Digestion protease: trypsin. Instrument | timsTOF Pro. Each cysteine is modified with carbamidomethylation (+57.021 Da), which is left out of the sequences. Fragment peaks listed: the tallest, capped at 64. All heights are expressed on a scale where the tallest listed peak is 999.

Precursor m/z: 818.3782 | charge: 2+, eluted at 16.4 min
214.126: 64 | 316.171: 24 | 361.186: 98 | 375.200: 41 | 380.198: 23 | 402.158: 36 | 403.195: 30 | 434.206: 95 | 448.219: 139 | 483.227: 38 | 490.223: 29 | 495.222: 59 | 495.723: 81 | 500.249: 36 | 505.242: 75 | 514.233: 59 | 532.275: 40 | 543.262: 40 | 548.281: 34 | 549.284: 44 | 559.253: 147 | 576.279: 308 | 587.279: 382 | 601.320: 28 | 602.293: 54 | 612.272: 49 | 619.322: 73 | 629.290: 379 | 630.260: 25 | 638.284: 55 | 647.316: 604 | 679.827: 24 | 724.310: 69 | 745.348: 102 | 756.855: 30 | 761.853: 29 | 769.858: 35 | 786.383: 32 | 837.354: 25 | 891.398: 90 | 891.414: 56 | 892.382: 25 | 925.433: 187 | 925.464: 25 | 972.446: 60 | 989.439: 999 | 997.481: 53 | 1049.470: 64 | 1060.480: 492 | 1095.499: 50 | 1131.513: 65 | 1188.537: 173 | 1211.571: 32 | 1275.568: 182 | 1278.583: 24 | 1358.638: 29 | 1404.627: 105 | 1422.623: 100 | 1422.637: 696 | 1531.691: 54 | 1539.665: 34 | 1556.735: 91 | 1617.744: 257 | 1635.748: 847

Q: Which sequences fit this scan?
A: NVFSGAAPM(ox)GTPDAER
Confidence in the match: high, 99%

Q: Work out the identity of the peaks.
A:
361.186,b3+
375.200,y3+
448.219,b4+
490.223,y4+
495.222,y9++
505.242,b5+
548.281,a6+
559.253,b6-NH3+
576.279,b6+
587.279,y5+
619.322,a7+
638.284,y13++
647.316,b7+
745.348,y7+
891.398,b9+
892.382,y8+
925.433,y9-CH4SO+
989.439,y9+
1049.470,b11+
1060.480,y10+
1131.513,y11+
1188.537,y12+
1211.571,y13-CH4SO+
1275.568,y13+
1358.638,y14-CH4SO+
1404.627,y14-H2O+
1422.637,y14+
1635.748,parent+